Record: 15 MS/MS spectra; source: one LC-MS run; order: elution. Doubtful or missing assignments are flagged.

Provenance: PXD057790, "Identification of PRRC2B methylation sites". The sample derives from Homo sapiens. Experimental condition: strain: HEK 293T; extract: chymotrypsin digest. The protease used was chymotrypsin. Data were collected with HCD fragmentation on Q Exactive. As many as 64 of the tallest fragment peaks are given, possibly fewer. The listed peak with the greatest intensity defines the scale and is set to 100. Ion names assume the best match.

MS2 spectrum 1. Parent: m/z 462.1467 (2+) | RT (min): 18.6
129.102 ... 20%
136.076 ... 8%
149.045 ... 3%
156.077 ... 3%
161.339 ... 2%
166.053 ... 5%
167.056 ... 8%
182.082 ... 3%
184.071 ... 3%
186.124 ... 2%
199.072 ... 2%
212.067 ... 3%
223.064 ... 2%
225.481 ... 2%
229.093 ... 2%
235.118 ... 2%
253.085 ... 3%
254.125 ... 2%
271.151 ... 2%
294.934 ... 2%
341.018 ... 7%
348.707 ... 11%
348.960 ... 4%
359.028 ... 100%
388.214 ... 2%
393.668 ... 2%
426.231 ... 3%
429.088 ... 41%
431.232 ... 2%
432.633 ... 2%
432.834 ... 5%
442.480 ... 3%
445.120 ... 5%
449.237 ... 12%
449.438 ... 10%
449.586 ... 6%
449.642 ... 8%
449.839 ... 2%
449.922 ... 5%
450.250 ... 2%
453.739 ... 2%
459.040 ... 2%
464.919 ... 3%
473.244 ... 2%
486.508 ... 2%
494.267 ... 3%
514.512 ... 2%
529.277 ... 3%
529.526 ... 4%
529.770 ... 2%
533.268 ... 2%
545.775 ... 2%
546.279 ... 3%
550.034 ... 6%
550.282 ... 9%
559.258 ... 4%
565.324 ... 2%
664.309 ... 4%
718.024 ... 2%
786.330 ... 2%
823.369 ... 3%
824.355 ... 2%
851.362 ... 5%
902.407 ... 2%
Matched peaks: none
Top candidate: no confident match

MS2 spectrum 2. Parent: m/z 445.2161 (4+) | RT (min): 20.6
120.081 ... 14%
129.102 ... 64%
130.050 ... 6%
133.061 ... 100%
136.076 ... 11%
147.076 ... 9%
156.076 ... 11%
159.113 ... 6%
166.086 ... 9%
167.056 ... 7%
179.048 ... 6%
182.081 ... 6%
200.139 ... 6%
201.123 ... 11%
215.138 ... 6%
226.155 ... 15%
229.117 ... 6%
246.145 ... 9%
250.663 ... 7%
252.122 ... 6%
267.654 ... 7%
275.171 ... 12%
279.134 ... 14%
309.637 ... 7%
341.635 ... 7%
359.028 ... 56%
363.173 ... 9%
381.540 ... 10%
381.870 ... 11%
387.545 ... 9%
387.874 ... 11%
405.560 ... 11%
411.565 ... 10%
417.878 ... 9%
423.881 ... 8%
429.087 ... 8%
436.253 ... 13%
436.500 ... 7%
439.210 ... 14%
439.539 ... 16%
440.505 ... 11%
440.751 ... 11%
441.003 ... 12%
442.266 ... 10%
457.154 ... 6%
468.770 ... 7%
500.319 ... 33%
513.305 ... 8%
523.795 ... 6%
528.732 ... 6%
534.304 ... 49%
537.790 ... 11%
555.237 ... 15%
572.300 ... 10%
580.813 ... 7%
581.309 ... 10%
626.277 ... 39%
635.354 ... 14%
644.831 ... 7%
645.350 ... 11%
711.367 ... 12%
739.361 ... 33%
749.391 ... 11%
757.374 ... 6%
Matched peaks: none
Top candidate: not identified

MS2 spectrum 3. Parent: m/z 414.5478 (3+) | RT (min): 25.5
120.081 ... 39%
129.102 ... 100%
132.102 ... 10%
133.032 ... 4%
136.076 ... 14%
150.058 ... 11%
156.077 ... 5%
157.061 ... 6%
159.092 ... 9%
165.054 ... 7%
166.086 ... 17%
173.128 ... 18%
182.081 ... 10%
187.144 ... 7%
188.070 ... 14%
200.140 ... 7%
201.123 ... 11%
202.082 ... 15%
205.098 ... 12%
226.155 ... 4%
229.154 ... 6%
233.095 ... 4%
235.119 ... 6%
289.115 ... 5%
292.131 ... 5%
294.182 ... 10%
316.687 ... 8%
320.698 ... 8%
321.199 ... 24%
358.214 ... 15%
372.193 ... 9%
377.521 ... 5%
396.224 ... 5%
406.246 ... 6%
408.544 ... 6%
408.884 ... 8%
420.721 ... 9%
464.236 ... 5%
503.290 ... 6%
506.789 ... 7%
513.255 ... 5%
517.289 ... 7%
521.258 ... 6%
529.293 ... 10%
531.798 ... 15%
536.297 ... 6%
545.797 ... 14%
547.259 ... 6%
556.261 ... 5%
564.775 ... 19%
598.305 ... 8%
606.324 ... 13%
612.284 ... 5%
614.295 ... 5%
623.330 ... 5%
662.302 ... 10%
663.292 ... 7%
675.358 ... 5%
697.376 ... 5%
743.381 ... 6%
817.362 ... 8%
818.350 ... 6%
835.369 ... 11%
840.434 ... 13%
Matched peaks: y1 (166.086) | y2 (294.182) | y6 (606.324) | y7 (743.381) | y7++ (372.193) | y8 (840.434) | y8++ (420.721) | y9++ (464.236) | y10++ (521.258) | y11++ (564.775) | b2 (201.123) | y11-NH3++ (556.261) | a2 (173.128) | prec-H2O+++ (408.544) | int(SNS) (289.115) | int(PHGPSA) (547.259) | imm(F) (120.081)
Top candidate: LSNSPHGPSAKF (prob. 99%)
Molecular formula: C55H84N16O17 | Matched intensity: 29% | Bond coverage: 8 of 11

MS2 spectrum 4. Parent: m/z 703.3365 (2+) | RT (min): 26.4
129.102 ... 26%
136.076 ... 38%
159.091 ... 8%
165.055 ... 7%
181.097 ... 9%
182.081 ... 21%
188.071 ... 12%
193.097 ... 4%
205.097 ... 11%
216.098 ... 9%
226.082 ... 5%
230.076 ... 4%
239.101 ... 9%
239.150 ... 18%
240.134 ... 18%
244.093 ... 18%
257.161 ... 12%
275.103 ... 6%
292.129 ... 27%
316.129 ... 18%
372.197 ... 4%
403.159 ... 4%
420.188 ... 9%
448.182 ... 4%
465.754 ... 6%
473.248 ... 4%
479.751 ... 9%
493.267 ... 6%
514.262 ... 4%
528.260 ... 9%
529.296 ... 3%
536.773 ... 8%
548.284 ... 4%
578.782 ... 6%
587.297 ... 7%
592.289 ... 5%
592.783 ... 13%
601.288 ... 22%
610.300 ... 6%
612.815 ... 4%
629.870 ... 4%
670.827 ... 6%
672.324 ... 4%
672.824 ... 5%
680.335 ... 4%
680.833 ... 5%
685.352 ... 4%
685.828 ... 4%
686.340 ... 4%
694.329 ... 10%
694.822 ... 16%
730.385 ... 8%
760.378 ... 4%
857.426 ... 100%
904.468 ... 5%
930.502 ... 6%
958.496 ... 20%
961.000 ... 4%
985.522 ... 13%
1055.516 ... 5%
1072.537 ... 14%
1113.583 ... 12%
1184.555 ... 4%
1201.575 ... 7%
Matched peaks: y1 (205.097) | y3 (448.182) | b2 (216.098) | b3 (372.197) | b4 (473.248) | b6 (730.385) | b8 (958.496) | b8++ (479.751) | b9 (1072.537) | b9++ (536.773) | b10 (1201.575) | b10++ (601.288) | y2-H2O (316.129) | b9-NH3 (1055.516) | b9-NH3++ (528.260) | b10-NH3 (1184.555) | b10-H2O++ (592.289) | b10-NH3++ (592.783) | a8 (930.502) | prec-H2O++ (694.329) | prec-NH3++ (694.822) | imm(W) (159.091)
Top candidate: TNRTKEEVNEW (prob. 95%)
Molecular formula: C59H92N18O22 | Matched intensity: 31% | Bond coverage: 7 of 10

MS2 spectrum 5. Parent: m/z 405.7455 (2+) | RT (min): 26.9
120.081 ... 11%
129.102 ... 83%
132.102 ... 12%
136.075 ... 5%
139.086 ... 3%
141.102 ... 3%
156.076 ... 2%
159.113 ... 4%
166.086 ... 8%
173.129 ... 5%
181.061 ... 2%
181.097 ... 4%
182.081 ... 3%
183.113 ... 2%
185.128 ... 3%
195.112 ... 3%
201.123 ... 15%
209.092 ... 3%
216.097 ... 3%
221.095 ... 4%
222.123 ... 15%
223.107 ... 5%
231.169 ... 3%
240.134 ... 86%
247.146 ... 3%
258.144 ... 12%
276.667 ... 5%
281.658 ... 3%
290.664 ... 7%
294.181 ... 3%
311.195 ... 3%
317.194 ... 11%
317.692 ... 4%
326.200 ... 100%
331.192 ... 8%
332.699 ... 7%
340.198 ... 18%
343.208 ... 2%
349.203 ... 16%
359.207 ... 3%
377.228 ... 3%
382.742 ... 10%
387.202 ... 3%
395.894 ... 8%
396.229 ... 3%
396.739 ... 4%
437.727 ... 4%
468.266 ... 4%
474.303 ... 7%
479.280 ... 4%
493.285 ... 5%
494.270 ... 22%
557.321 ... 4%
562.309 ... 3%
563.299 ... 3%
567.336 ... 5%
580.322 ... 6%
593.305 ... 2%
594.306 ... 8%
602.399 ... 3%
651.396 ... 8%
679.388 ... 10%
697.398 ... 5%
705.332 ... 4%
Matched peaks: y1 (132.102) | y2 (231.169) | y4 (474.303) | y5 (602.399) | b2 (209.092) | b4 (493.285) | b4++ (247.146) | b5 (580.322) | b5++ (290.664) | b6 (679.388) | b6++ (340.198) | b5-H2O (562.309) | b5-NH3 (563.299) | b5-H2O++ (281.658) | b6-H2O++ (331.192) | a2 (181.097) | a6 (651.396) | prec-H2O++ (396.739)
Top candidate: (pyro)-QPKRSVL (prob. 75%) / something unlisted (prob. 25%)

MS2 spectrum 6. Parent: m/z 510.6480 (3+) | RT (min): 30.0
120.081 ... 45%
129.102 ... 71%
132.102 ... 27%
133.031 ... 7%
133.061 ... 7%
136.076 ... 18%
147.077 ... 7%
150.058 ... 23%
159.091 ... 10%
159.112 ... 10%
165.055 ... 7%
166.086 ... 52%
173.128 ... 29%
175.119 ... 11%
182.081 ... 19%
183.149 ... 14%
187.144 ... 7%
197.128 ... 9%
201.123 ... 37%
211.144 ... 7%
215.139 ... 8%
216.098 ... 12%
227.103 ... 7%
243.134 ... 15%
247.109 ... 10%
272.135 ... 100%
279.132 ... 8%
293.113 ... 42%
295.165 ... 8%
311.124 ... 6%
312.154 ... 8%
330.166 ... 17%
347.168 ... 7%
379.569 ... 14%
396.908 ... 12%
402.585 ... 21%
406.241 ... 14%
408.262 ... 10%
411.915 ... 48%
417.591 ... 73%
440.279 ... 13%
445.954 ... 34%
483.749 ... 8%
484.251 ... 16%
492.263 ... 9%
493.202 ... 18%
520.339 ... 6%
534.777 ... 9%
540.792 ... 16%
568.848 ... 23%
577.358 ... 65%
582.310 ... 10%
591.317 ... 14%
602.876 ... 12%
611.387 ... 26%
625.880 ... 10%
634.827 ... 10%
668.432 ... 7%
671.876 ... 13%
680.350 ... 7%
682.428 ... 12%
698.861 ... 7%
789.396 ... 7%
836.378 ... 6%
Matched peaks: none
Top candidate: unassigned

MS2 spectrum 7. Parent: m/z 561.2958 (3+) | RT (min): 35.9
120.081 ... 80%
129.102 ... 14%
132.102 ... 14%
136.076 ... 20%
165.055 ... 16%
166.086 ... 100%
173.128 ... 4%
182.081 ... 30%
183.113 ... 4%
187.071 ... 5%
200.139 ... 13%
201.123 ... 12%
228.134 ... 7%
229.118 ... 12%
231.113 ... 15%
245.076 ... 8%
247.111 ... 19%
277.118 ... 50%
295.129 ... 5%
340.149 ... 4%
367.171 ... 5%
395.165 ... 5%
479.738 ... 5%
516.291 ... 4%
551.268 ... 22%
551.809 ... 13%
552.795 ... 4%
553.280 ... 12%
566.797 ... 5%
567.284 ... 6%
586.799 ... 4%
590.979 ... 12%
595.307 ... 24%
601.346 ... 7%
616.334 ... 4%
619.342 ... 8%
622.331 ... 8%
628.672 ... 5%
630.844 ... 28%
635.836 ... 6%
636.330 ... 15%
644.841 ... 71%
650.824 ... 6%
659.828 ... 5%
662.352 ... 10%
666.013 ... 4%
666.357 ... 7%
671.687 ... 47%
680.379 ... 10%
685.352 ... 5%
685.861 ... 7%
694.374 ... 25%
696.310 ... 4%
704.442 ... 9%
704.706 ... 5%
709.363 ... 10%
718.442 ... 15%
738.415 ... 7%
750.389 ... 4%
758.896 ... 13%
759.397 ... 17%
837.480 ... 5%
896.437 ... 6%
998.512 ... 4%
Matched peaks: y1 (166.086) | y2 (295.129) | b2 (187.071) | b4 (395.165) | b5 (551.268) | b10++ (566.797) | b11++ (595.307) | b12++ (644.841) | b13++ (694.374) | b14++ (758.896) | y2-H2O (277.118) | b11-NH3++ (586.799) | b12-H2O++ (635.836) | b12-NH3++ (636.330) | b13-NH3++ (685.861) | b14-NH3++ (750.389) | a4 (367.171) | int(LN-CO) (200.139) | int(VE-CO) (201.123) | int(LN) (228.134) | int(VE) (229.118) | imm(F) (120.081) | b14++ M+1 (759.397)
Top candidate: ADAHRPKLNEGVVEF (prob. 98%)
Molecular formula: C74H116N22O23 | Matched intensity: 54% | Bond coverage: 8 of 14

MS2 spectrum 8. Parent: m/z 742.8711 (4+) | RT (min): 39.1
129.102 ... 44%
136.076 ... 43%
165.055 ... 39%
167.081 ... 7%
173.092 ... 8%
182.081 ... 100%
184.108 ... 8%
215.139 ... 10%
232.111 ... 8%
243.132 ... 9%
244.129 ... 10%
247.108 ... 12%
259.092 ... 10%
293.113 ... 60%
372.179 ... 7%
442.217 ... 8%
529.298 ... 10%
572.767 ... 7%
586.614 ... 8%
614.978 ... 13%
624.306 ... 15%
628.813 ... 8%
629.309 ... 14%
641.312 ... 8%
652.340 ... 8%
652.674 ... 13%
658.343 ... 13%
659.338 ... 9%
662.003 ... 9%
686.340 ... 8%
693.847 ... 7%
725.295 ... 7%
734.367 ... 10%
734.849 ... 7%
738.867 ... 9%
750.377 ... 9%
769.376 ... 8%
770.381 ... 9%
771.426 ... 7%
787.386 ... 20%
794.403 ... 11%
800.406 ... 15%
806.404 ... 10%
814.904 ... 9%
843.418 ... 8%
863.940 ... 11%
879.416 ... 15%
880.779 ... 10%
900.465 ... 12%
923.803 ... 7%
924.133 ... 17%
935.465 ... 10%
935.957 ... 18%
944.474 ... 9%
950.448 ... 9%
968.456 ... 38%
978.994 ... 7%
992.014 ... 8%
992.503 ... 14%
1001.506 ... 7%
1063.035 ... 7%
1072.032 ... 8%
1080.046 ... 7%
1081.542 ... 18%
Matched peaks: y1 (182.081) | y8 (968.456) | y9 (1081.542) | b16++ (944.474) | b19++ (1080.046) | y2-H2O (293.113) | y8-H2O (950.448) | b6-H2O (641.312) | b7-NH3 (770.381) | b11-H2O++ (628.813) | b13-NH3++ (750.377) | b15-NH3++ (879.416) | b16-H2O++ (935.465) | b16-NH3++ (935.957) | b17-H2O++ (992.014) | b17-NH3++ (992.503) | a2 (232.111) | int(EI-CO) (215.139) | int(EI) (243.132) | int(EE) (259.092) | int(EEL) (372.179) | imm(Y) (136.076)
Top candidate: QMKAAEKNMEINKEELLGTKEIEEY (prob. 60%) / something unlisted (prob. 40%)

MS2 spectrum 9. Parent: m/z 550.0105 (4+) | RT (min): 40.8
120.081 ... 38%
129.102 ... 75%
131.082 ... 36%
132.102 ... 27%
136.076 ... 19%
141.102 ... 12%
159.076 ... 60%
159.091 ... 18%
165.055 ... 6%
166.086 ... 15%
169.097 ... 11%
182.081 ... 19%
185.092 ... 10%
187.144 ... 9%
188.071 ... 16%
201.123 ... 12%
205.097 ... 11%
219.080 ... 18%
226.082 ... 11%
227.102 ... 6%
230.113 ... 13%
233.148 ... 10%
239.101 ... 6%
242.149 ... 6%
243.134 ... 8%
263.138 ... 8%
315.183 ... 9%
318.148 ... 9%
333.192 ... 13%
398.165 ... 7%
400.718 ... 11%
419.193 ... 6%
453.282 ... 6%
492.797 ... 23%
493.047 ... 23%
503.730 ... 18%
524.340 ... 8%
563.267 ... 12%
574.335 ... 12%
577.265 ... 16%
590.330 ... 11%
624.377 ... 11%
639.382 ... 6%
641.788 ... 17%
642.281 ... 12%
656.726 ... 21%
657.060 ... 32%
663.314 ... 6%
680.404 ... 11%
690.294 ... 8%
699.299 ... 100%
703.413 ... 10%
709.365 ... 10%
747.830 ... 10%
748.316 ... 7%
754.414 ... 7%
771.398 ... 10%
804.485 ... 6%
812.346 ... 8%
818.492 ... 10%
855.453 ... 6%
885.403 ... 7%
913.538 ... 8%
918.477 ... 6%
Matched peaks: y1 (132.102) | y4 (574.335) | y6++ (400.718) | b2 (219.080) | b8++ (503.730) | b9++ (577.265) | b10++ (641.788) | b11++ (699.299) | b12++ (747.830) | b13++ (812.346) | y2-H2O (242.149) | y2-NH3 (243.134) | b11-H2O++ (690.294) | imm(F) (120.081) | imm(W) (159.091)
Top candidate: SMREVRSC(cam)FEDPEWKQL (prob. 98%)
Molecular formula: C94H145N27O30S2 | Matched intensity: 32% | Bond coverage: 8 of 16

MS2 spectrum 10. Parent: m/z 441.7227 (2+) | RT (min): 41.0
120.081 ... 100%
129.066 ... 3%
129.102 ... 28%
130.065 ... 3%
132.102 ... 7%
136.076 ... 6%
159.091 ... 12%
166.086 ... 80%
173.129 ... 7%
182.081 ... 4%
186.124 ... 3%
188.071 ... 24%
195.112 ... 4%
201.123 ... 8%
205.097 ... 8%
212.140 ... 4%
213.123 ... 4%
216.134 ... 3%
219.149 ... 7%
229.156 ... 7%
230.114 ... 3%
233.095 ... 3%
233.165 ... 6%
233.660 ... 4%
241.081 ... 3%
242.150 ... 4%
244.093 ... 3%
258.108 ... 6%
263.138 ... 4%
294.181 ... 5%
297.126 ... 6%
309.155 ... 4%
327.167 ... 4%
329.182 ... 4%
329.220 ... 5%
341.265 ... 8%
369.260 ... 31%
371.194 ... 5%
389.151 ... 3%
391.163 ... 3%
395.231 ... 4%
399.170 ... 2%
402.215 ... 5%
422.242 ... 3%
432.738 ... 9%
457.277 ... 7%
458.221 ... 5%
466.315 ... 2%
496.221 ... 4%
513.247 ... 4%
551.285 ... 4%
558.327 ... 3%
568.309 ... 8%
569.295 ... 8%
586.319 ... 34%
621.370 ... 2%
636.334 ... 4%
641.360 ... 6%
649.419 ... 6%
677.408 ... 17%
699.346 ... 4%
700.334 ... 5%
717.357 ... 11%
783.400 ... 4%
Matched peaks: y1 (166.086) | y2 (297.126) | b2 (216.134) | b3 (329.220) | b4 (457.277) | b5 (586.319) | b6 (717.357) | b5-H2O (568.309) | b5-NH3 (569.295) | b6-H2O (699.346) | b6-NH3 (700.334) | a5 (558.327) | int(SL-CO) (173.129) | int(SL) (201.123) | int(QE-CO) (230.114) | int(LQ) (242.150) | int(QE) (258.108) | int(SLQ) (329.182) | int(LQE) (371.194) | int(QEM) (389.151) | int(SLQE) (458.221) | imm(F) (120.081)
Top candidate: KSLQEMF (prob. 85%) / something unlisted (prob. 15%)
Molecular formula: C39H63N9O12S | Matched intensity: 53% | Bond coverage: 5 of 6

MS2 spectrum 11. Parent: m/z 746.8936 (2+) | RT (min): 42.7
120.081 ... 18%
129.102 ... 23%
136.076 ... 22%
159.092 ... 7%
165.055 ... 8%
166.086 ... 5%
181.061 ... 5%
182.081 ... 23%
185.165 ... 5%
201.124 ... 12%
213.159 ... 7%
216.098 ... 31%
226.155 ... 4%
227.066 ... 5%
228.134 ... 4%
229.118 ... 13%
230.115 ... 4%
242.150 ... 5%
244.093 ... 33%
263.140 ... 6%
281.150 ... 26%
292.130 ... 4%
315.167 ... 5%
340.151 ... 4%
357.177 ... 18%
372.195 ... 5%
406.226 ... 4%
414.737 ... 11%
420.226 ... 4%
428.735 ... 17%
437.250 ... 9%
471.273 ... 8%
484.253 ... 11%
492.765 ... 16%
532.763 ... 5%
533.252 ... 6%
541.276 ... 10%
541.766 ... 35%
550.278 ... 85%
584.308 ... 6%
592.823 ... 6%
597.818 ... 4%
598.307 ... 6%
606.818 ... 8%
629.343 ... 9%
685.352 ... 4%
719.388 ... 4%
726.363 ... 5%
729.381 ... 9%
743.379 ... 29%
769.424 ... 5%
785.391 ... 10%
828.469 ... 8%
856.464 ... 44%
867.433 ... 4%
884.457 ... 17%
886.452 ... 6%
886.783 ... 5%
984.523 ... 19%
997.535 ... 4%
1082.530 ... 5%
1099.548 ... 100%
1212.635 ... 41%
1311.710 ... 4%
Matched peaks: y1 (182.081) | y2 (281.150) | b2 (216.098) | b3 (315.167) | b6 (629.343) | b7 (743.379) | b7++ (372.195) | b8 (856.464) | b8++ (428.735) | b9 (984.523) | b9++ (492.765) | b10 (1099.548) | b10++ (550.278) | b11 (1212.635) | b11++ (606.818) | b12 (1311.710) | y2-H2O (263.140) | b8-NH3++ (420.226) | b9-NH3++ (484.253) | b10-NH3 (1082.530) | b10-H2O++ (541.276) | b10-NH3++ (541.766) | b11-H2O++ (597.818) | b11-NH3++ (598.307) | a8 (828.469) | int(LV-CO) (185.165) | int(DL-CO) (201.124) | int(LV) (213.159) | int(QV) (228.134) | int(DL) (229.118) | int(LQ) (242.150) | int(QD) (244.093) | int(LQD) (357.177) | imm(Y) (136.076)
Top candidate: SQVRASNLQDLVY (prob. 99%)
Molecular formula: C64H105N19O22 | Matched intensity: 76% | Bond coverage: 9 of 12

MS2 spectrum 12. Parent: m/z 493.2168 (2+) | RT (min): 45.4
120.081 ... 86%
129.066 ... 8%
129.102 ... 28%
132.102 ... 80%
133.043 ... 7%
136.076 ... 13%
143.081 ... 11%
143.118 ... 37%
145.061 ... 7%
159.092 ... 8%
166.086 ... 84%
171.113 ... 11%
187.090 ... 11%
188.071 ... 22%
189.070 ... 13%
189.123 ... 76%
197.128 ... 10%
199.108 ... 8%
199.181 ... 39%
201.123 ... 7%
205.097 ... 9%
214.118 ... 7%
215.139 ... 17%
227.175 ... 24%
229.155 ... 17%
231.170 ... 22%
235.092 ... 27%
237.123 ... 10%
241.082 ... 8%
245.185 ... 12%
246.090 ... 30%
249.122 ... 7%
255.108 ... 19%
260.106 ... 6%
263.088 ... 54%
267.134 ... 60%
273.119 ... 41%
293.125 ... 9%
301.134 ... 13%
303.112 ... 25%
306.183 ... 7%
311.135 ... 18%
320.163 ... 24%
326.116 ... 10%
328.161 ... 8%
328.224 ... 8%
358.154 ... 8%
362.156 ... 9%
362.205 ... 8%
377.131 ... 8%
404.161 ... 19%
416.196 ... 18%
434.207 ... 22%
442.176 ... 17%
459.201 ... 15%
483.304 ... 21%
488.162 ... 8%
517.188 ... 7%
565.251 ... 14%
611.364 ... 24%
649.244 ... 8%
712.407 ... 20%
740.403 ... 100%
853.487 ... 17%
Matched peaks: none
Top candidate: unassigned

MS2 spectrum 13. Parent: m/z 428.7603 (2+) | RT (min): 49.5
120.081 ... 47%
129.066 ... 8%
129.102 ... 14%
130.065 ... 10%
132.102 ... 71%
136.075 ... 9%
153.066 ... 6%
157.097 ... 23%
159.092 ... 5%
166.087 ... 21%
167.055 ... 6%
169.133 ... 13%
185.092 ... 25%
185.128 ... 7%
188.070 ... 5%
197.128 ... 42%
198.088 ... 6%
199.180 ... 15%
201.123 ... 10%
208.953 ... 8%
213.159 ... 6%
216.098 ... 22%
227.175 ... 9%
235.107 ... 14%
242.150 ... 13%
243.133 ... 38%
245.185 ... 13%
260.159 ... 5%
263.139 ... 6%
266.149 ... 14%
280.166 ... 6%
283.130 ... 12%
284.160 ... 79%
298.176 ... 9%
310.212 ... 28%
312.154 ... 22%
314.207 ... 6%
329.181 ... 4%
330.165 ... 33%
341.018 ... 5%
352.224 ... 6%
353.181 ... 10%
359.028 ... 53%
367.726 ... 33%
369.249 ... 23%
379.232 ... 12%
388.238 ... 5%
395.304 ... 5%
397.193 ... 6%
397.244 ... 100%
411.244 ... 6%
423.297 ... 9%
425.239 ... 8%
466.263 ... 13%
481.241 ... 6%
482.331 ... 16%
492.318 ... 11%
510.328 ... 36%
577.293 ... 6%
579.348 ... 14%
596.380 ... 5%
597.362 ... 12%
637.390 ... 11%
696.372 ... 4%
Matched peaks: y1 (132.102) | y2 (260.159) | b2 (185.092) | b3 (284.160) | b4 (397.244) | b5 (510.328) | b6 (597.362) | y2-H2O (242.150) | y2-NH3 (243.133) | y3-H2O (329.181) | y3-NH3 (330.165) | b3-H2O (266.149) | b4-H2O (379.232) | b5-H2O (492.318) | b6-H2O (579.348) | a2 (157.097) | a4 (369.249) | a5 (482.331) | int(PV-CO) (169.133) | int(PV) (197.128) | int(SQ-H2O) (198.088) | int(LI-CO) (199.180) | int(IS) (201.123) | int(VL) (213.159) | int(SQ) (216.098) | int(LI) (227.175) | int(PVL) (310.212) | int(LIS) (314.207) | int(PVLI) (423.297)
Top candidate: SPVLISQL (prob. 95%)
Molecular formula: C39H69N9O12 | Matched intensity: 63% | Bond coverage: 6 of 7

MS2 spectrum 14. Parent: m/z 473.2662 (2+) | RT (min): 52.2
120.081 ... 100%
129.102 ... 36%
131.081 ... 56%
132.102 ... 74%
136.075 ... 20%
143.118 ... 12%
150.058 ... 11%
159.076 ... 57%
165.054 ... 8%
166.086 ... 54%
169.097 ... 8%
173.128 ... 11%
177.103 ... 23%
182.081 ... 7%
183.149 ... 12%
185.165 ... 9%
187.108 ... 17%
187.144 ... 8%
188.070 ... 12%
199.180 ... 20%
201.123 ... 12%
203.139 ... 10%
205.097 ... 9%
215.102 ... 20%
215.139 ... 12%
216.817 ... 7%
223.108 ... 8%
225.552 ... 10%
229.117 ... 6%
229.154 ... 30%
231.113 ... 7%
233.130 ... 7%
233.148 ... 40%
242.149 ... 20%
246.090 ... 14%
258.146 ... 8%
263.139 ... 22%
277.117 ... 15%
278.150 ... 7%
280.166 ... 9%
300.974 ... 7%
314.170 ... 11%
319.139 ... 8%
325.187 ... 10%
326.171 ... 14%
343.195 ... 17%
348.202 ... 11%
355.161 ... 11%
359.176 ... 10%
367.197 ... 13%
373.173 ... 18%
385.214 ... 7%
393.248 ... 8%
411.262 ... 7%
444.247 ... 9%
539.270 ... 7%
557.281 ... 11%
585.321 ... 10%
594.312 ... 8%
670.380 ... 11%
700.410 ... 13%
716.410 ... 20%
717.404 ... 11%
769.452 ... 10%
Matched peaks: y1 (132.102) | y2 (233.148) | b2 (159.076) | b3 (258.146) | b4 (373.173) | b6 (585.321) | y2-H2O (215.139) | y3-H2O (343.195) | y6-H2O (670.380) | y7-H2O (769.452) | b4-H2O (355.161) | a2 (131.081) | int(VDV) (314.170)
Top candidate: SAVDVLQTL (prob. 95%)
Molecular formula: C41H72N10O15 | Matched intensity: 31% | Bond coverage: 6 of 8

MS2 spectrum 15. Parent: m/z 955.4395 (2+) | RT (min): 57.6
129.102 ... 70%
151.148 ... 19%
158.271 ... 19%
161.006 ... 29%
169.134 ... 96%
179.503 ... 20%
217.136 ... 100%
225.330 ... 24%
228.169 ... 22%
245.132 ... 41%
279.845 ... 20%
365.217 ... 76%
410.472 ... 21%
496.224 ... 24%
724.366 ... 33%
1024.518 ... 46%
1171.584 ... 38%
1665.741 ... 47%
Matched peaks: y3 (365.217) | y6 (724.366) | y9 (1024.518) | y10 (1171.584) | y14 (1665.741) | b2 (245.132) | a2 (217.136) | int(VK) (228.169)
Top candidate: LMSEDYFTQAMEVKAF (prob. 90%)
Molecular formula: C86H128N18O27S2 | Matched intensity: 54% | Bond coverage: 5 of 15